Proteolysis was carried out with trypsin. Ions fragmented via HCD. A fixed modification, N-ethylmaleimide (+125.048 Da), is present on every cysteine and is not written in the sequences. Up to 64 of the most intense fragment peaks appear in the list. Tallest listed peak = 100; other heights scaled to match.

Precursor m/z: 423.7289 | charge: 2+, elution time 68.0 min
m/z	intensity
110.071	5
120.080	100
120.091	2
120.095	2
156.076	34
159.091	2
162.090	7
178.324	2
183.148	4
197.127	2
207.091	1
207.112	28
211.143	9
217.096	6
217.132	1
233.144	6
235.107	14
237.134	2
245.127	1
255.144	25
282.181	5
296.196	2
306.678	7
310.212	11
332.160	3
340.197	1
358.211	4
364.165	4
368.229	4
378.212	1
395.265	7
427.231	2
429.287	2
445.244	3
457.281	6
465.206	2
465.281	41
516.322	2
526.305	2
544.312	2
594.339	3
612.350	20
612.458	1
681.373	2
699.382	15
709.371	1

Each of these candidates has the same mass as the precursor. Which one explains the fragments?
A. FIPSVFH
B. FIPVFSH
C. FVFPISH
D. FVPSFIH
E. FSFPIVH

Which one? E, FSFPIVH. Matched b and y ions: 6 for A, 5 for B, 2 for C, 2 for D and 9 for E.

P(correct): 99%
Ions assigned: imm H 110.071, imm F 120.080, y(1) 156.076, int(PI-CO) 183.148, a(2) 207.112, int(PI) 211.143, b(2)-H2O 217.096, int(FP-CO) 217.132, y(4)^2 233.144, b(2) 235.107, y(2)-H2O 237.134, int(FP) 245.127, y(2) 255.144, y(5)^2 306.678, int(PIV) 310.212, int(SFP) 332.160, int(FPI) 358.211, b(3)-H2O 364.165, y(3) 368.229, int(SFPI) 445.244, int(FPIV) 457.281, y(4) 465.281, y(5) 612.350, y(6)-H2O 681.373, y(6) 699.382